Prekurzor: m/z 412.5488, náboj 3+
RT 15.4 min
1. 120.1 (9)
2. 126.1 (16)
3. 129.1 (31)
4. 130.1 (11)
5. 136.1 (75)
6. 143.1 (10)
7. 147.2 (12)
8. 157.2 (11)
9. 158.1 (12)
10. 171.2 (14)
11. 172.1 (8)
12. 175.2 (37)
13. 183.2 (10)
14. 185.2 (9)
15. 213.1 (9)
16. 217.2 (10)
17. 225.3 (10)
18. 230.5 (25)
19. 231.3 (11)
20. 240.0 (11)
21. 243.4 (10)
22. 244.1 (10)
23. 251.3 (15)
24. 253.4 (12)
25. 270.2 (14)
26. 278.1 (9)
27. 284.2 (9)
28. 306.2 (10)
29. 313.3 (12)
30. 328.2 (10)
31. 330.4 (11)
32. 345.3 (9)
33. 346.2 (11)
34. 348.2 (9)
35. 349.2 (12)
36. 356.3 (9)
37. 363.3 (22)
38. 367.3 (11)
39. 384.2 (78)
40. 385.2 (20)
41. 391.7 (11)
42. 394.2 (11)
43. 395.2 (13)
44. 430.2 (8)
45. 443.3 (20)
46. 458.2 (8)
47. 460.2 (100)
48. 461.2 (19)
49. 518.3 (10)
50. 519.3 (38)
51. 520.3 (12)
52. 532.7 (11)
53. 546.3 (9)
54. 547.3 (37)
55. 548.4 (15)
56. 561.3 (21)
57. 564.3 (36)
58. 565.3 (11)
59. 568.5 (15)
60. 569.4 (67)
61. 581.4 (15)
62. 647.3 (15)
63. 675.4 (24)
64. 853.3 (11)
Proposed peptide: RLNYQTPGMR [very high]
Mods: none
Calculated mass: 1234.6241 Da
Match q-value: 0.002
Source protein: Receptor-type tyrosine-protein phosphatase F (Ptprf, A2A8L5)
Organism: Mus musculus
Measured neutral mass: 1234.625 Da
Peaks accounted for: y1 175.2, y2 306.2, y3 363.3, y4 460.2, y5 561.3, b2 270.2, b3 384.2, b4 547.3, b5 675.4, y1-H2O 157.2, y1-NH3 158.1, y3-NH3 346.2, y4-NH3 443.3, b3-NH3 367.3, a1 129.1, a3 356.3, y6++ or y3-H2O 345.3, immonium Y 136.1, b3 isotope 385.2, y4 isotope 461.2, b4 isotope 548.4

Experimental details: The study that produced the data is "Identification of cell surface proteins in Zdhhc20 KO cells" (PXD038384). Sample source (organism): Mus musculus. Recorded for this sample: material: pancreatic cancer cells; genotype: wild type (parental); extract: cell surface biotinylation enrichment. Proteins were digested with trypsin. Acquired on Orbitrap Fusion Lumos with HCD. Fragments were measured at unit resolution, so match them within 0.5 m/z.